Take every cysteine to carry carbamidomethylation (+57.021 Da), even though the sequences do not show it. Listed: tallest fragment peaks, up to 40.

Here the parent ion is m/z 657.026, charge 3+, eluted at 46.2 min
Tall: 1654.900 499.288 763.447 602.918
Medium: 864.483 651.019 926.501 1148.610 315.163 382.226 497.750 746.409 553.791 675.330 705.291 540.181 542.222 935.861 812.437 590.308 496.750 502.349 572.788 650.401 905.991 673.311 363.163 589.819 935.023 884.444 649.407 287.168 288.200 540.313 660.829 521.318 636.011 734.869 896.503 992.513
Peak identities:
1654.900,y15
499.288,b6
763.447,y6
864.483,y7
651.019,prec-H2O+++
315.163,b4
382.226,y6++
746.409,y6-NH3
496.750,b11++
905.991,y17++
363.163,TNF internal
649.407,y5
287.168,a4
288.200,y2
660.829,b14++
Match: TGGVAIAHNGNLTNFLTLR
Confidence in the match: highly likely
Competing matches: none close
Mods: none
Monoisotopic mass: 1968.0541 Da
Share of listed intensity explained: 51%
Bond coverage: 8 of 18
Source protein: Amidophosphoribosyltransferase (purF, A0A0H3C8U0)
Taxon: Caulobacter vibrioides

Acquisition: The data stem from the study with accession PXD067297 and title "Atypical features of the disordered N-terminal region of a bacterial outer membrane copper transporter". Organism(s): Caulobacter vibrioides NA1000. Sample details: strain: NA1000; medium: PYE. The protease here was trypsin. Recorded on timsTOF Pro.